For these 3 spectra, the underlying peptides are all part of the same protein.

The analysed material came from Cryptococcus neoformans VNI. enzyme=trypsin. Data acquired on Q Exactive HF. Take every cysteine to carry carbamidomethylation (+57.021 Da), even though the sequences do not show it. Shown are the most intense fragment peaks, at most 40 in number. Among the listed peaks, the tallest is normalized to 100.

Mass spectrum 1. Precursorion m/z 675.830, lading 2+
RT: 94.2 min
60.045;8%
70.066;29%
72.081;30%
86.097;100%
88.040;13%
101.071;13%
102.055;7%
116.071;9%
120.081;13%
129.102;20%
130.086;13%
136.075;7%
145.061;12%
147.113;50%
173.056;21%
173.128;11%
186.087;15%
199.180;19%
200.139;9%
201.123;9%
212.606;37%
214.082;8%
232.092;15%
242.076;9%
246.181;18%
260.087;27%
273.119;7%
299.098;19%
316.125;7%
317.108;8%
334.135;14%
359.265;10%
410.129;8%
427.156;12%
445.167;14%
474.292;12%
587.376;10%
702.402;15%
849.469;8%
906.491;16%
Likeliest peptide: DGSGQGFDLDLVK (prob. 99%)
Annotated peaks: 60.045 = Imm-S | 72.081 = Imm-V | 86.097 = Imm-L/I | 88.040 = a1 | 101.071 = Imm-Q | 120.081 = Imm-F | 129.102 = y1-H2O | 130.086 = y1-NH3 | 145.061 = a2 | 147.113 = y1 | 173.056 = b2 | 186.087 = int(GQ) | 232.092 = a3 | 242.076 = b3-H2O | 246.181 = y2 | 260.087 = b3 | 273.119 = int(SGQ) | 299.098 = b4-H2O | 317.108 = b4 | 359.265 = y3 | 427.156 = b5-H2O | 445.167 = b5 | 474.292 = y4 | 587.376 = y5 | 702.402 = y6 | 849.469 = y7 | 906.491 = y8

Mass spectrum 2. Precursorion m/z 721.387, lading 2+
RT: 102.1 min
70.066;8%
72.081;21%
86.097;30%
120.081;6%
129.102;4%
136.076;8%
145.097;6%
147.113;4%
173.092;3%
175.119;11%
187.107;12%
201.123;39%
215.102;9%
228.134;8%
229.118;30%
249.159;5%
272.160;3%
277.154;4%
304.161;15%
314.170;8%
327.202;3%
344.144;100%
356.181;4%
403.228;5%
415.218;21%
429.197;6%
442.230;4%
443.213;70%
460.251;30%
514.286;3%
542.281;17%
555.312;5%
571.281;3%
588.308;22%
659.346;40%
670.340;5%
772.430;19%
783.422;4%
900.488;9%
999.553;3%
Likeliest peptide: DIDVVQLAQGVER (prob. 99%)
Annotated peaks: 72.081 = Imm-V | 86.097 = Imm-L/I | 175.119 = y1 | 187.107 = int(DV-CO) | 201.123 = a2 | 215.102 = int(DV) | 228.134 = int(VQ) | 229.118 = b2 | 304.161 = y2 | 314.170 = int(DVV) | 327.202 = int(VVQ) | 344.144 = b3 | 403.228 = y3 | 415.218 = a4 | 442.230 = y8-NH3 2+ | 443.213 = b4 | 460.251 = y4 | 514.286 = a5 | 542.281 = b5 | 571.281 = y5-NH3 | 588.308 = y5 | 659.346 = y6 | 670.340 = b6 | 772.430 = y7 | 783.422 = b7 | 900.488 = y8 | 999.553 = y9

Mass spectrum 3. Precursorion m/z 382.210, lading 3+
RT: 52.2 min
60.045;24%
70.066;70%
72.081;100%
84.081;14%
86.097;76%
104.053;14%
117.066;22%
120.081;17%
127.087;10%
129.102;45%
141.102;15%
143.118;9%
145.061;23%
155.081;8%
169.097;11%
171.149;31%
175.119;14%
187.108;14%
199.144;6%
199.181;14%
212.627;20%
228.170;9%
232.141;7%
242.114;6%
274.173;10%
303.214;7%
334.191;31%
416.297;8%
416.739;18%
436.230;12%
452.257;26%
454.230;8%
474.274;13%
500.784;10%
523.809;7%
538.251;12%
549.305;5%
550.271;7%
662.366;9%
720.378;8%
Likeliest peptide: SGPAGLDMLKR (prob. 99%)
Annotated peaks: 60.045 = a1 | 70.066 = Imm-P | 84.081 = Imm-K-NH3 | 86.097 = Imm-L/I | 104.053 = Imm-M | 117.066 = a2 | 127.087 = int(GP-CO) | 141.102 = int(PA-CO) | 145.061 = b2 | 155.081 = int(GP) | 169.097 = int(PA) | 175.119 = y1 | 242.114 = b3 | 274.173 = y4 2+ | 303.214 = y2 | 334.191 = y9 3+ | 416.297 = y3 | 416.739 = y7 2+ | 452.257 = y8 2+ | 454.230 = int(PAGLD) | 500.784 = y9 2+ | 662.366 = y5

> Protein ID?
Imidazole glycerol phosphate synthase hisHF (CNAG_00743, J9VFK1).

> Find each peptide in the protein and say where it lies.
SGPAGLDMLKR (232-242), DIDVVQLAQGVER (512-524), DGSGQGFDLDLVK (538-550).

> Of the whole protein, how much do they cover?
37 of 619 residues, which is 6%.